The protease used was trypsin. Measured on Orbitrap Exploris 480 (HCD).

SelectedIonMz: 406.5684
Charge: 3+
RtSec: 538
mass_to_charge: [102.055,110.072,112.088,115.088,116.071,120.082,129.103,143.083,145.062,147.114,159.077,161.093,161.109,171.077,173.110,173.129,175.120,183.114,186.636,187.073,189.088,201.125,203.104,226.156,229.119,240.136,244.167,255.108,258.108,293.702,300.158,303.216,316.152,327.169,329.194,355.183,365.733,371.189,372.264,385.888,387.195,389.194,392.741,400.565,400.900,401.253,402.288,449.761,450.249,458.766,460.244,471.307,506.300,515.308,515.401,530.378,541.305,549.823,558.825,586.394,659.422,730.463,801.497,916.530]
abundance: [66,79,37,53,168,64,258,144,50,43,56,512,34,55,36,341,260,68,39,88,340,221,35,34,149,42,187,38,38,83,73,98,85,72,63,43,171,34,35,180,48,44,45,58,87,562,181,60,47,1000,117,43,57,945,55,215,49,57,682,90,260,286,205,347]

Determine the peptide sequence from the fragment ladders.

Taking the precursor at m/z 406.5684 with its charge of 3+, we get a neutral mass of 1216.683 Da.

The y-ion series, read from the C-terminus, with a start of 19.018 (water plus a proton):
y1 175.120: +156.102 = R
y2 303.216: +128.096 = K
y3 402.288: +99.072 = V
y4 530.378: +128.090 = K
y5 659.422: +129.044 = E
y6 730.463: +71.041 = A
y7 801.497: +71.034 = A
y8 916.530: +115.033 = D
Last y ion to MH+: 301.16 = a gap, not read here

These steps get as far as [301.16]DAAEKVKR, leaving the gaps open.

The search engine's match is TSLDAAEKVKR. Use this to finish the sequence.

TSL accounts for the 301.16 gap (calc. 301.164).
Whole peptide: calculated 1216.678 Da, measured 1216.683.

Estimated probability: 99%
Peak identities: 102.055 is immonium E | 112.088 is immonium R-17 | 115.088 is int(AA-28) | 143.083 is int(AA) | 159.077 is int(DA-28) | 161.093 is a2 | 171.077 is b2-18 | 173.129 is int(SL-28) | 175.120 is y1 | 183.114 is int(SL-18) | 187.073 is int(DA) | 189.088 is b2 | 201.125 is int(SL) | 229.119 is int(LD) | 258.108 is int(DAA) | 300.158 is int(LDA) | 303.216 is y2 | 316.152 is int(SLD) | 365.733 is y6(2+) | 392.741 is y7-17(2+) | 400.565 is parent-18(3+) | 401.253 is y7(2+) | 402.288 is y3 | 449.761 is y8-18(2+) | 450.249 is y8-17(2+) | 458.766 is y8(2+) | 506.300 is y9-18(2+) | 515.308 is y9(2+) | 530.378 is y4 | 549.823 is y10-18(2+) | 558.825 is y10(2+) | 659.422 is y5 | 730.463 is y6 | 801.497 is y7 | 916.530 is y8